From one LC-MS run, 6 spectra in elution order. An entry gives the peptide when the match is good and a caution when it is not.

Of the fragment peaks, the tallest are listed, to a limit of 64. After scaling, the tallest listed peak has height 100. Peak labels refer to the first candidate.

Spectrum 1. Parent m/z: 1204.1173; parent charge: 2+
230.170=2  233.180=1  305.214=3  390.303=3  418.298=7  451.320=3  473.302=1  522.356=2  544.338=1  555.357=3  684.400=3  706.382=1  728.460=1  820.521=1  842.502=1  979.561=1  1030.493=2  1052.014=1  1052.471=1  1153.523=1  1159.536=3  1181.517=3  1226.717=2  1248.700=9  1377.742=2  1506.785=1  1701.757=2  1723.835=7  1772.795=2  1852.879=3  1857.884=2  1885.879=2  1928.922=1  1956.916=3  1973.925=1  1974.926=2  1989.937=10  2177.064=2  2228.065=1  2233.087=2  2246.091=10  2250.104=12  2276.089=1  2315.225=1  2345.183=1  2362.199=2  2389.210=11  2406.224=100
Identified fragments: {"451.320": "y1 +K[TMTpro]", "522.356": "y2 +A", "820.521": "y5 +NAL", "1226.717": "y9", "1377.742": "y10 +E[Cation:Na]", "1506.785": "y11 +E", "1723.835": "y13 +GC[Carbamidomethyl]", "1852.879": "y14 +E", "1989.937": "y15 +H", "418.298": "b1 +[TMTpro]-I", "555.357": "b2 +H", "684.400": "b3 +E", "1030.493": "b6 +GC[Carbamidomethyl]E", "1181.517": "b7 +E[Cation:Na]", "1701.757": "b12", "1772.795": "b13 +A", "1885.879": "b14 +L", "1956.916": "b15 +A", "390.303": "a1", "1153.523": "a7", "1857.884": "a14", "1928.922": "a15", "305.214": "intact tag"}
Proposed sequence: [TMTpro]-IHEGC[Carbamidomethyl]EEPATHNALAK[TMTpro] with a sodium ion in place of a proton (+21.982 Da) (unlocalised), high, 90%
Measured neutral mass: 2406.220 Da

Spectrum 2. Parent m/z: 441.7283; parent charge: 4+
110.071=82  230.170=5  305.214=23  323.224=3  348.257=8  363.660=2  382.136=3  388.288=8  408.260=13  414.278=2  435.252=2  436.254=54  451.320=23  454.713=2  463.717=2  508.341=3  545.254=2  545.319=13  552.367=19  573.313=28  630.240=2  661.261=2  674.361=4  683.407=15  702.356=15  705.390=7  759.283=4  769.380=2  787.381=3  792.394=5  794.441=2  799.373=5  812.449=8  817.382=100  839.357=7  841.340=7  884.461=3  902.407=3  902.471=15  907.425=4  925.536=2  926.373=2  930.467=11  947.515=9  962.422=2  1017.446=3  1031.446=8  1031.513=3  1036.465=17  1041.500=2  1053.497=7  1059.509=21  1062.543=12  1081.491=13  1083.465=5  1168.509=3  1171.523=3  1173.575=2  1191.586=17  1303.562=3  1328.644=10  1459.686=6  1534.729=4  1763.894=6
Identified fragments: {"451.320": "y1 +K[TMTpro]", "552.367": "y2 +T", "683.407": "y3 +M", "947.515": "y5 +IE[Cation:Na]", "1062.543": "y6 +D", "1191.586": "y7 +E", "1328.644": "y8 +H", "436.254": "b1 +[TMTpro]-M", "573.313": "b2 +H", "702.356": "b3 +E", "817.382": "b4 +D", "930.467": "b5 +I", "1081.491": "b6 +E[Cation:Na]", "1173.575": "y7-H2O", "799.373": "b4-H2O", "408.260": "a1", "545.319": "a2", "674.361": "a3", "902.471": "a5", "1053.497": "a6", "1763.894": "p", "382.136": "internal HED", "110.071": "immonium H", "305.214": "intact tag"}
Proposed sequence: [TMTpro]-MHEDIEMTK[TMTpro] plus a sodium ion in place of a proton (+21.982 Da), site not determined, high, 90%
Measured neutral mass: 1762.884 Da

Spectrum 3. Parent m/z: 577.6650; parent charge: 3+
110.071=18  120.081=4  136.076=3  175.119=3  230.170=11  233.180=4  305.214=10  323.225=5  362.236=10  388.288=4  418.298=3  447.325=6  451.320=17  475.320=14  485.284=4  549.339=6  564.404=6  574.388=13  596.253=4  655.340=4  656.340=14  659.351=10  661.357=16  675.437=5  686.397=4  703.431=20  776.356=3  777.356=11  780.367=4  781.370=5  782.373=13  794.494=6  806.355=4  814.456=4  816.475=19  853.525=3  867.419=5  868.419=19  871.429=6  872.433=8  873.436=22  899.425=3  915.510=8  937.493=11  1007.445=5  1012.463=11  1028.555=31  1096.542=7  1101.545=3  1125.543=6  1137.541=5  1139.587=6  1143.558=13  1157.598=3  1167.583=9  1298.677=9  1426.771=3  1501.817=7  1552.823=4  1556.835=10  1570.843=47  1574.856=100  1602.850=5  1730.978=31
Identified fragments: {"451.320": "y1 +K[TMTpro]", "564.404": "y2 +I", "816.475": "y4 +TE[Cation:Na]", "1028.555": "y6 +PD", "1157.598": "y7 +E", "362.236": "b1 +[TMTpro]-G", "475.320": "b2 +I", "574.388": "b3 +V", "703.431": "b4 +E", "915.510": "b6 +PD", "1167.583": "b8 +TE[Cation:Na]", "1139.587": "y7-H2O", "447.325": "a2", "675.437": "a4", "1730.978": "p", "305.214": "intact tag"}
Proposed sequence: [TMTpro]-GIVEPDTEIK[TMTpro] and a sodium ion in place of a proton (+21.982 Da), position not fixed by the fragments, high, 90%
Measured neutral mass: 1729.973 Da

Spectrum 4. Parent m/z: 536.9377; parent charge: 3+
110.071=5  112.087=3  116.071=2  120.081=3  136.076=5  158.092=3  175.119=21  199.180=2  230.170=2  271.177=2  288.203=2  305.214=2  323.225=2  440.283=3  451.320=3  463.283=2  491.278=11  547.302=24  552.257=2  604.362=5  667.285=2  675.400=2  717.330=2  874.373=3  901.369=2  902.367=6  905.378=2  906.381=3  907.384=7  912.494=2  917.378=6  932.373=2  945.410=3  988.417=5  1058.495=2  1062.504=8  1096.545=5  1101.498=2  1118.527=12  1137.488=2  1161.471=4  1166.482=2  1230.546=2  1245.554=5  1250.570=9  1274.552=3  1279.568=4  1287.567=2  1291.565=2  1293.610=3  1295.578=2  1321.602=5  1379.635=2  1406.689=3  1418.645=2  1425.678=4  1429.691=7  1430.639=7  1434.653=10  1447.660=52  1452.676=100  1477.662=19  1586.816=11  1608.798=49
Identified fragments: {"175.119": "y1 +R", "288.203": "y2 +L", "547.302": "y4 +MQ", "1118.527": "y9", "491.278": "b2 +[TMTpro]-GE", "604.362": "b3 +L", "675.400": "b4 +A", "1062.504": "b7 +SYD[Cation:Na]", "1321.602": "b9 +MQ", "158.092": "y1-NH3", "271.177": "y2-NH3", "667.285": "y5-NH3", "917.378": "y7-NH3", "988.417": "y8-NH3", "1101.498": "y9-NH3", "1230.546": "y10-NH3", "463.283": "a2", "1293.610": "a9", "1608.798": "p", "112.087": "immonium R-NH3", "136.076": "immonium Y", "305.214": "intact tag"}
Proposed sequence: [TMTpro]-GELASYDMQLR with a sodium ion in place of a proton (+21.982 Da) (unlocalised), high, 90%
Measured neutral mass: 1607.791 Da

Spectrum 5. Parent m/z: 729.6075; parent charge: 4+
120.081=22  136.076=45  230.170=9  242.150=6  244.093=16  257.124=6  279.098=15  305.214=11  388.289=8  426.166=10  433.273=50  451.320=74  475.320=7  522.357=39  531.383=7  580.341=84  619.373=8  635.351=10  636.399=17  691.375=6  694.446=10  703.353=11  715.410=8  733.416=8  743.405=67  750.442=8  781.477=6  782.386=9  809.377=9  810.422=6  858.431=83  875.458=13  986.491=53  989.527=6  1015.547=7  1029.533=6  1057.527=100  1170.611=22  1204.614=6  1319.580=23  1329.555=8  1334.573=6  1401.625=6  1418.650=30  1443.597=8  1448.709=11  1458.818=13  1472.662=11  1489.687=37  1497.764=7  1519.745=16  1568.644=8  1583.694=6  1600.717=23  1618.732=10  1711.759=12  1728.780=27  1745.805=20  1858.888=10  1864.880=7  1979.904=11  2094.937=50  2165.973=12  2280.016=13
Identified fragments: none made
Proposed sequence: no confident match
Measured neutral mass: 2914.401 Da

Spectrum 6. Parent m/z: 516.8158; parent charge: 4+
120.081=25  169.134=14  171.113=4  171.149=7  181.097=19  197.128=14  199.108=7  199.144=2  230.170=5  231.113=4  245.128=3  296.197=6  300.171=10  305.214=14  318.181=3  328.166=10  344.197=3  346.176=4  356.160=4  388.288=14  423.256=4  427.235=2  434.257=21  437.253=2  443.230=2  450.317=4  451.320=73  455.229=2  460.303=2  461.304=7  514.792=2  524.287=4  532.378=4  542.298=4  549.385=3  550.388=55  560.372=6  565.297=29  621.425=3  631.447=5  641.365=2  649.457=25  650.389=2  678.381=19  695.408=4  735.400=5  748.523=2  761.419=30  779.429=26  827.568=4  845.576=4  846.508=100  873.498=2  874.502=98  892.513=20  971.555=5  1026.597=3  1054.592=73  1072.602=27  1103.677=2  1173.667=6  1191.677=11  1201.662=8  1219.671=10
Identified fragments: none made
Proposed sequence: unidentified
Measured neutral mass: 2063.234 Da

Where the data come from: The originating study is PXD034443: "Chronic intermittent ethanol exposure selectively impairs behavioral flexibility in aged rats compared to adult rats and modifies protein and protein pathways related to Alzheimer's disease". Sample origin: Rattus norvegicus. Recorded for this sample: material: hippocampus; time: young adult (8 weeks old at start); tmt mix: ethanol gavage and water gavage rats; fraction: 19. Proteolysis: trypsin. Tandem mass spectra were obtained on Q Exactive HF.